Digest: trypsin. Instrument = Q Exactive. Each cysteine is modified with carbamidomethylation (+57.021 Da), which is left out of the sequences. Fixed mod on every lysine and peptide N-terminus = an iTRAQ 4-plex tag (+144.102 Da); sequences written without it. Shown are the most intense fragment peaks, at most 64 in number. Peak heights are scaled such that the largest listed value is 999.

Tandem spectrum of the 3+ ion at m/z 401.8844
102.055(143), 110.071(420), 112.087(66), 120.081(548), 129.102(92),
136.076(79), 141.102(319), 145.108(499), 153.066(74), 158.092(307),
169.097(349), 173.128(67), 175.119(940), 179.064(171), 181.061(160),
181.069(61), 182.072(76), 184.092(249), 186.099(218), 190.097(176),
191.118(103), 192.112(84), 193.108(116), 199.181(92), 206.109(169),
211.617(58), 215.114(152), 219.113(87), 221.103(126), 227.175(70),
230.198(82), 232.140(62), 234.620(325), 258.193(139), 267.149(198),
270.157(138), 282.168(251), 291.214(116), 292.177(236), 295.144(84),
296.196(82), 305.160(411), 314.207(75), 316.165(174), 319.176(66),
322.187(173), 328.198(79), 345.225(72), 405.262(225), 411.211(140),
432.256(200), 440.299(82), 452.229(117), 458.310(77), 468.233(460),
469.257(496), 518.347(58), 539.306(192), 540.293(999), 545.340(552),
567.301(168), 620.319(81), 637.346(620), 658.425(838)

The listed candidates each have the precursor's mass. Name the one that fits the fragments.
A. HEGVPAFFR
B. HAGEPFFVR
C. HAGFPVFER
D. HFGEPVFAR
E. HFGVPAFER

Option A. Matching b and y ions: 12 for A, 2 for B, 2 for C, 2 for D and 2 for E.

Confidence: very strong, 99%
Peak labels:
| m/z | ion |
|---|---|
| 102.055 | imm. E |
| 110.071 | imm. H |
| 112.087 | imm. R-NH3 |
| 120.081 | imm. F |
| 141.102 | int. PA-CO |
| 145.108 | whole tag |
| 158.092 | y1-NH3+ |
| 169.097 | int. PA |
| 175.119 | y1+ |
| 191.118 | int. AF-CO |
| 206.109 | b2++ |
| 219.113 | int. AF |
| 234.620 | b3++ |
| 267.149 | int. FF-CO |
| 282.168 | b1+ |
| 295.144 | int. FF |
| 305.160 | y2-NH3+ |
| 316.165 | int. PAF |
| 319.176 | y5++ |
| 322.187 | y2+ |
| 411.211 | b2+ |
| 452.229 | y3-NH3+ |
| 468.233 | b3+ |
| 469.257 | y3+ |
| 539.306 | a4+ |
| 540.293 | y4+ |
| 567.301 | b4+ |
| 620.319 | y5-NH3+ |
| 637.346 | y5+ |